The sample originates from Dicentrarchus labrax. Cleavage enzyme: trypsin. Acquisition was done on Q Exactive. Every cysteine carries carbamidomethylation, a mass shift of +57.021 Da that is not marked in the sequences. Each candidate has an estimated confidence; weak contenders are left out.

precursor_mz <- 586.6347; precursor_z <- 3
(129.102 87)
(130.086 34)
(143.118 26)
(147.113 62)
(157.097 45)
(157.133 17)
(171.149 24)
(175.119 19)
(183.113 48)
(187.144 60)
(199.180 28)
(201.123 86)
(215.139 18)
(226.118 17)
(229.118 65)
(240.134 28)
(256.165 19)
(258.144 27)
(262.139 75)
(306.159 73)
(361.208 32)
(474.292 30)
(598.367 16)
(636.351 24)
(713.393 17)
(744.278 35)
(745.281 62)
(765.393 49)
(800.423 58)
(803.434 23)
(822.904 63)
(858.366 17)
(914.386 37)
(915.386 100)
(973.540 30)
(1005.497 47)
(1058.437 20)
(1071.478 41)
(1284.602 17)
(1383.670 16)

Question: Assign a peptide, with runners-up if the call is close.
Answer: LDEEEERAQALLVDK
Match probability: 99%

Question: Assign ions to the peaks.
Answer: 129.102 = y1-H2O; 130.086 = y1-NH3; 147.113 = y1; 201.123 = a2; 229.118 = b2; 262.139 = y2; 361.208 = y3; 474.292 = y4; 636.351 = y11++; 745.281 = b6; 765.393 = y13++; 822.904 = y14++; 1284.602 = b11

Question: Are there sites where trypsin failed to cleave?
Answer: 1 left uncut: after R7.

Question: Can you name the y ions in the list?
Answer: y1, y2, y3, y4, y11, y13 and y14.